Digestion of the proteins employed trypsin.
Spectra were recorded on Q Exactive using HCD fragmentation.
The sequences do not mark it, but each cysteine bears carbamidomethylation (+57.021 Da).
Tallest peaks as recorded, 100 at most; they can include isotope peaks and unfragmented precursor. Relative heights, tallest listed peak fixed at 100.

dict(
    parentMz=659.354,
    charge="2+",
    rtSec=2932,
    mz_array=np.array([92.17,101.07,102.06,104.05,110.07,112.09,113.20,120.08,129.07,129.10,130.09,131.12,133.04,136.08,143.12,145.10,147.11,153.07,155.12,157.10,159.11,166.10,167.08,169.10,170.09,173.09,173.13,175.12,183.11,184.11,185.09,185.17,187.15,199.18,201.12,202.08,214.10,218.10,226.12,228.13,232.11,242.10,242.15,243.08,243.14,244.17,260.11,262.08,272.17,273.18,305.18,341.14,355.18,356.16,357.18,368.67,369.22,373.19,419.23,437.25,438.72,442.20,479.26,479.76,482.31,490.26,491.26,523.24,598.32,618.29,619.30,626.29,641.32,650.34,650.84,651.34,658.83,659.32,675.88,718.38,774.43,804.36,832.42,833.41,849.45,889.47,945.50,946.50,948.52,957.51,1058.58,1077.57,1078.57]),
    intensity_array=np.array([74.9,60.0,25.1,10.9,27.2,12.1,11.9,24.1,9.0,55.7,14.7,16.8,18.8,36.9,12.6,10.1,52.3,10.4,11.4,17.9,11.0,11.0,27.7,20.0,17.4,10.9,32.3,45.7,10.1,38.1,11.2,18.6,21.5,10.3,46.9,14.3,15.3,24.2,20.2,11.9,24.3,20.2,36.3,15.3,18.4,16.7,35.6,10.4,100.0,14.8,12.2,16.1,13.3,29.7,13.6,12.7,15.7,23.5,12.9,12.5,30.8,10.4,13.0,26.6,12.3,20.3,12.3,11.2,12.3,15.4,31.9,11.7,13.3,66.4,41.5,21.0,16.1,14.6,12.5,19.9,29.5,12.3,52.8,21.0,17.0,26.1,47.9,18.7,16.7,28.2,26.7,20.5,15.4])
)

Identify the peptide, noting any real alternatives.
QMLLNVEANSAK, 0.99

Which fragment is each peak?
y1: 147.11
y3: 305.18
y4: 419.23
y5: 490.26
y6: 619.30
y7: 718.38
y8: 832.42
y9: 945.50
y10: 1058.58
b2: 260.11
b3: 373.19
y1-18: 129.10
y1-17: 130.09
y2-17: 201.12
b2-18: 242.10
b2-17: 243.08
b3-18: 355.18
b3-17: 356.16
a1: 101.07
a2: 232.11
precursor-18^2+: 650.34
imm E: 102.06
imm M: 104.05
y5 isotope: 491.26
precursor-18^2+ isotope: 650.84
precursor-18^2+ 2nd isotope: 651.34
y9 isotope: 946.50

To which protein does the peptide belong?
Fibronectin type III and SPRY domain-containing protein 1 (Fsd1, Q7TPM6), residues 31 to 42.

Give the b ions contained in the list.
b2 and b3.

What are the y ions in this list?
y1, y3, y4, y5, y6, y7, y8, y9 and y10.

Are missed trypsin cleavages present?
There are none.